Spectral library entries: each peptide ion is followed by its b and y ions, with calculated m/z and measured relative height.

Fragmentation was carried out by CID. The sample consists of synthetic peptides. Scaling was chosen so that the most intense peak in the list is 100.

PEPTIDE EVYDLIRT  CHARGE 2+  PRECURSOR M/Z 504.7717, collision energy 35
229.118 10 b2
276.167 100 y2
389.251 50 y3
390.716 29 y6^2+
392.182 12 b3
440.250 2 y7^2+
445.243 19 b7^2+
617.362 16 y5
620.293 6 b5
733.377 6 b6
780.425 21 y6
889.478 5 b7

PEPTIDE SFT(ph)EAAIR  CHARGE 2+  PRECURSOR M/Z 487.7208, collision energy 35
175.119 32 y1
215.642 1 y4^2+
235.108 40 b2
280.164 1 y5^2+
288.203 34 y2
359.240 66 y3
370.671 11 y6^2+
416.122 28 b3
430.277 97 y4
444.205 21 y7^2+
545.164 15 b4
559.320 43 y5
616.201 18 b5
687.239 8 b6
740.334 100 y6
800.323 16 b7
887.402 1 y7

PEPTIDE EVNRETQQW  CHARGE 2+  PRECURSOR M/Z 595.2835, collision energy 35
205.097 46 y1
229.118 3 b2
333.156 58 y2
343.161 1 b3
429.209 7 b7^2+
461.214 19 y3
481.228 10 y7^2+
493.239 85 b8^2+
499.262 12 b4
530.762 2 y8^2+
562.262 15 y4
628.305 21 b5
691.305 8 y5
729.353 38 b6
847.406 6 y6
857.411 94 b7
961.449 16 y7
985.470 100 b8

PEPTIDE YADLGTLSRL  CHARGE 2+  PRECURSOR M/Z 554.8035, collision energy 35
235.108 19 b2
288.203 9 y2
350.135 47 b3
375.235 31 y3
437.753 1 y8^2+
463.219 34 b4
488.319 31 y4
489.256 79 b9^2+
520.240 16 b5
589.367 27 y5
621.288 10 b6
646.388 100 y6
734.372 13 b7
759.472 21 y7
821.404 5 b8
874.499 45 y8
945.536 3 y9
977.505 6 b9

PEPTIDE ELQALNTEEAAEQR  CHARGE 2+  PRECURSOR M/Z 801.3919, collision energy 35
243.134 2 b2
303.178 14 y2
371.193 5 b3
432.220 35 y3
442.230 12 b4
503.257 37 y4
555.314 27 b5
574.294 29 y5
669.357 8 b6
680.329 30 y12^2+
703.337 30 y6
736.871 1 y13^2+
770.404 10 b7
832.380 26 y7
899.447 8 b8
933.427 39 y8
1028.490 13 b9
1047.470 100 y9
1099.527 15 b10
1160.554 32 y10
1170.564 25 b11
1231.591 29 y11
1299.606 9 b12
1359.650 2 y12
1427.665 3 b13

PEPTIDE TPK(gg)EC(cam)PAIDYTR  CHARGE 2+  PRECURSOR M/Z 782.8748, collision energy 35
276.167 3 y2
439.230 30 y3
441.246 21 b3
498.234 1 y8^2+
554.257 38 y4
562.756 6 y9^2+
563.763 1 b9^2+
570.288 17 b4
667.341 13 y5
683.825 100 y10^2+
695.819 24 b11^2+
730.319 24 b5
732.351 83 y11^2+
738.378 6 y6
827.372 1 b6
835.431 70 y7
898.409 6 b7
995.461 58 y8
1011.493 18 b8
1124.504 48 y9
1126.520 16 b9
1289.583 3 b10
1366.642 7 y10
1390.631 2 b11

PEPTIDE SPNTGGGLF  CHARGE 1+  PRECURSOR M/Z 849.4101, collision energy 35
299.135 2 b3
400.183 14 b4
450.235 3 y5
457.204 9 b5
514.226 7 b6
551.282 26 y6
571.247 12 b7
665.325 28 y7
684.331 100 b8
762.378 10 y8

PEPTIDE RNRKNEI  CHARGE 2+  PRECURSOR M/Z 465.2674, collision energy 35
132.102 2 y1
261.145 12 y2
375.187 89 y3
387.217 100 y6^2+
399.720 22 b6^2+
427.252 4 b3
555.347 12 b4
669.390 8 b5
798.433 6 b6

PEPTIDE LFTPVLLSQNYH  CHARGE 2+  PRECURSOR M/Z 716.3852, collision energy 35
261.160 17 b2
319.140 2 y2
362.207 29 b3
381.182 5 y6^2+
433.183 12 y3
437.725 5 y7^2+
459.260 6 b4
487.259 8 y8^2+
535.785 61 y9^2+
558.329 21 b5
561.242 23 y4
586.309 76 y10^2+
648.274 92 y5
659.843 100 y11^2+
671.413 82 b6
761.358 48 y6
784.497 55 b7
871.529 33 b8
874.442 65 y7
973.510 24 y8
999.587 11 b9
1070.563 89 y9
1113.630 3 b10
1171.611 20 y10
1276.694 20 b11
1318.679 2 y11

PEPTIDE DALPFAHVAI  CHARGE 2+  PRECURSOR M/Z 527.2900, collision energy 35
187.071 11 b2
203.139 1 y2
300.155 30 b3
377.716 26 y7^2+
426.224 1 b8^2+
434.258 17 y8^2+
439.266 3 y4
461.743 17 b9^2+
510.303 2 y5
615.314 2 b6
657.372 1 y6
754.425 100 y7
851.441 3 b8
867.509 3 y8
922.478 19 b9

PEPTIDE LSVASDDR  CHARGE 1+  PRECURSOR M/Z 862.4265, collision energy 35
290.146 100 y2
300.192 3 b3
371.229 9 b4
405.173 11 y3
458.261 5 b5
492.205 8 y4
563.242 4 y5
662.310 9 y6
688.315 9 b7
749.342 17 y7

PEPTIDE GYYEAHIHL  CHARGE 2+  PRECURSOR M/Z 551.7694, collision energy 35
221.092 10 b2
269.161 13 y2
360.195 2 y6^2+
382.245 12 y3
384.155 12 b3
441.727 96 y7^2+
486.222 100 b8^2+
513.198 8 b4
519.304 22 y4
523.259 8 y8^2+
584.235 4 b5
590.341 25 y5
719.383 18 y6
721.294 15 b6
834.378 4 b7
882.447 9 y7
971.437 2 b8

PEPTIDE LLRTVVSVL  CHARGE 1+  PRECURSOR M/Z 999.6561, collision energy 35
383.277 10 b3
484.324 3 b4
583.393 7 b5
617.387 9 y6
682.461 9 b6
769.493 16 b7
773.488 9 y7
868.561 42 b8
886.572 100 y8

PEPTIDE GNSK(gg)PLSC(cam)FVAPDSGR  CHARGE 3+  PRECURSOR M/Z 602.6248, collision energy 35
175.119 2 y1
259.104 4 b3
266.130 14 y5^2+
301.648 14 y6^2+
319.172 25 y3
351.182 3 y7^2+
356.193 3 b6^2+
424.717 6 y8^2+
434.199 13 y4
479.724 5 b8^2+
501.242 24 b4
504.732 10 y9^2+
531.252 100 y5
548.248 6 y10^2+
553.258 16 b9^2+
638.311 29 b11^2+
653.316 48 y12^2+
686.838 2 b12^2+
701.358 26 y7
711.378 6 b6
744.351 4 b13^2+
774.385 18 y13^2+
787.867 4 b14^2+
798.410 7 b7
816.378 5 b15^2+
817.901 18 y14^2+
848.426 7 y8
874.923 5 y15^2+
958.441 4 b8
1105.510 3 b9
1204.578 3 b10
1275.615 4 b11